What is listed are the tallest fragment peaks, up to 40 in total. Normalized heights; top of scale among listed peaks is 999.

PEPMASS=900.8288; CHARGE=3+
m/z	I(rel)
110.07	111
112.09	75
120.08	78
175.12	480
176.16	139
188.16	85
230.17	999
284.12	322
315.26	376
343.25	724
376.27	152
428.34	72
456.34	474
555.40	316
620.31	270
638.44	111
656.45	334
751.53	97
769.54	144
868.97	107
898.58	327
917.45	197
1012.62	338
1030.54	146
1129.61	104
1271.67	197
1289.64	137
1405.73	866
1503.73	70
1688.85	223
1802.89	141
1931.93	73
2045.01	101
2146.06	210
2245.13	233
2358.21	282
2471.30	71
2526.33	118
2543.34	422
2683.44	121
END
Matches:
#1 (tmt)-IIVTIENPADVC(cam)VISARPYGQR 0.90
Mods: a TMT 6/10/11-plex tag on the N-terminus and carbamidomethylation on C12
Theoretical neutral mass: 2699.4632 Da
Precursor mass error: +0.5 ppm
Intensity explained: 85%
Backbone bonds with an ion: 10 of 21
Source protein: Small ribosomal subunit protein uS2 (v1g198553, A7RKS5)
Position in protein: 64-85
Measured neutral mass: 2699.465 Da
Stretches of unproven order: P8-D10, V11-R17, P18-Q21
Assignments:
ion	m/z
Imm-R-NH3	112.09
y1	175.12
tag ion	230.17
internal-PAD	284.12
a1	315.26
b1	343.25
a2	428.34
b2	456.34
b3	555.40
y5	620.31
b4-H2O	638.44
b4	656.45
b5-H2O	751.53
b5	769.54
b6	898.58
y8-NH3	917.45
b7	1012.62
y9-NH3	1030.54
y10-NH3	1129.61
y11-NH3	1289.64
y12	1405.73
y13-NH3	1503.73
y15	1688.85
y16	1802.89
y17	1931.93
y18	2045.01
y19	2146.06
y20	2245.13
y21	2358.21
b21	2526.33

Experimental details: Material from Nematostella vectensis was analysed. Digestion: trypsin. Measurements were performed with Q Exactive as the instrument.